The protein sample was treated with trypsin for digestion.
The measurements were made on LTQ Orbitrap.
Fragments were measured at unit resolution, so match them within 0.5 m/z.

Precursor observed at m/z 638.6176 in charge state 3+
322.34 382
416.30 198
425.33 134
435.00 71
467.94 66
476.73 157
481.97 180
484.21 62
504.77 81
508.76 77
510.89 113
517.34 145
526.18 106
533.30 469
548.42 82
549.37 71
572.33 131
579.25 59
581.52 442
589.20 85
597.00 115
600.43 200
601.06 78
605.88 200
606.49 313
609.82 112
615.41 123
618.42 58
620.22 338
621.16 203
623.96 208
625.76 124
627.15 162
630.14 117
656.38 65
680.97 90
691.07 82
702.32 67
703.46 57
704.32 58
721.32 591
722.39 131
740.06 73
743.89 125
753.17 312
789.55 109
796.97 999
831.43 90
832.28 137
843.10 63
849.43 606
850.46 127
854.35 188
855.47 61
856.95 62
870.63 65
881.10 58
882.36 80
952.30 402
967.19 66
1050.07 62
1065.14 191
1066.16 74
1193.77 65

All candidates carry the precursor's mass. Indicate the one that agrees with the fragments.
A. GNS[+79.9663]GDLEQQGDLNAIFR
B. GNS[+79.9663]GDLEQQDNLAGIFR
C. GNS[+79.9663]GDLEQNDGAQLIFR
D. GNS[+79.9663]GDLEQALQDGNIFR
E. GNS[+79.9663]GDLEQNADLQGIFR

D - GNS[+79.9663]GDLEQALQDGNIFR.

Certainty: 99%
Peak annotations:
y2	322.34
y6	721.32
y7	849.43
y7++	425.33
y8++	481.97
y9++	517.34
y10++	581.52
y12++	702.32
b5	510.89
b7	753.17
b8	881.10
b9	952.30
b9++	476.73
b10++	533.30
b15++	796.97
b16++	870.63
y5-NH3	589.20
y6-NH3	704.32
y7-H2O	831.43
y7-NH3	832.28
y10-H2O++	572.33
b6-H3PO4	526.18
b9-H3PO4	854.35
b10-H3PO4++	484.21
b11-H3PO4++	548.42
y6 isotope	722.39
y7 isotope	850.46
b9-H3PO4 isotope	855.47